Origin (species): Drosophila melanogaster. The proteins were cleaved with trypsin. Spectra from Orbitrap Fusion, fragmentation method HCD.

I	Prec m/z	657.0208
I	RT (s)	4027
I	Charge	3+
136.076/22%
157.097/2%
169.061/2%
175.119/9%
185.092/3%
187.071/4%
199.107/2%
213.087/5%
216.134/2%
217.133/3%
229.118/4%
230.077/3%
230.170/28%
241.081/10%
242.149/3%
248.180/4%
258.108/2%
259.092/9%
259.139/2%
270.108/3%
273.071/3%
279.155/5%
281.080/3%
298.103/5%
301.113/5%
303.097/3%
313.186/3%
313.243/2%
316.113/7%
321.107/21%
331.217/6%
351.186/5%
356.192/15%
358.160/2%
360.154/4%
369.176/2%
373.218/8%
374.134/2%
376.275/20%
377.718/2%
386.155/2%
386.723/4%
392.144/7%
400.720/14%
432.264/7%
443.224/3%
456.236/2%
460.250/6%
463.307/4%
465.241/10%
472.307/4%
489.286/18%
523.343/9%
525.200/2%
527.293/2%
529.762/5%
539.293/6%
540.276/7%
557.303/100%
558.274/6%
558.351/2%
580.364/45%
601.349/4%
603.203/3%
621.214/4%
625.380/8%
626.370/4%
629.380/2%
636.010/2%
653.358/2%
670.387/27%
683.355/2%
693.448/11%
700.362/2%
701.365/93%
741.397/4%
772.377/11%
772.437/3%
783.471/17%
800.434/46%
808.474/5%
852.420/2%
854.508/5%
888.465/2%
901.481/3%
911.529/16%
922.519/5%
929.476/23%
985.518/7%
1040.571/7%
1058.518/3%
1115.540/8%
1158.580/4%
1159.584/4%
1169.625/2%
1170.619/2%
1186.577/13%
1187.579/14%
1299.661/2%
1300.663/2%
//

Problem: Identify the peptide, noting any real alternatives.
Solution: [TMT6plex]-TTGPDVEEGALLPSPTR (confidence 99%)

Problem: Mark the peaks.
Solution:
- y1 +R, 175.12
- y3 +PT, 373.22
- y4 +S, 460.25
- y5 +P, 557.30
- y5++, 279.16
- y6 +L, 670.39
- y7 +L, 783.47
- y8 +A, 854.51
- y9 +G, 911.53
- y10 +E, 1040.57
- b1 +[TMT6plex]-T, 331.22
- b2 +T, 432.26
- b3 +G, 489.29
- b5 +PD, 701.37
- b6 +V, 800.43
- b7 +E, 929.48
- b8 +E, 1058.52
- b9 +G, 1115.54
- b10 +A, 1186.58
- b11 +L, 1299.66
- y2-NH3, 259.14
- y3-NH3, 356.19
- y4-NH3, 443.22
- y5-H2O, 539.29
- y5-NH3, 540.28
- y6-NH3, 653.36
- b5-H2O, 683.36
- a6, 772.44
- a7, 901.48
- a10, 1158.58
- int. PS-CO, 157.10
- int. EG-H2O, 169.06
- int. PS, 185.09
- int. EG, 187.07
- int. PT, 199.11
- int. PD, 213.09
- int. VE, 229.12
- int. EE-H2O, 241.08
- int. GAL, 242.15
- int. EGA, 258.11
- int. EE, 259.09
- int. GPD, 270.11
- int. EEG-H2O, 298.10
- int. EEG, 316.11
- int. VEE, 358.16
- int. GPDV, 369.18
- cleaved tag, 230.17
- a10 isotope, 1159.58
- b10 isotope, 1187.58
- b11 isotope, 1300.66

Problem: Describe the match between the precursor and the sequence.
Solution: Calculation gives m/z 657.0195, hence an error of +2.0 ppm.

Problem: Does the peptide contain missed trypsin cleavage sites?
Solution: No missed sites.

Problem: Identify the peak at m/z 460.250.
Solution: You are looking at y4 at m/z 460.250, which corresponds to the last 4 residues (SPTR), charge 1+.

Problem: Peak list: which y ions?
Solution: y1, y3, y4, y5, y6, y7, y8, y9 and y10.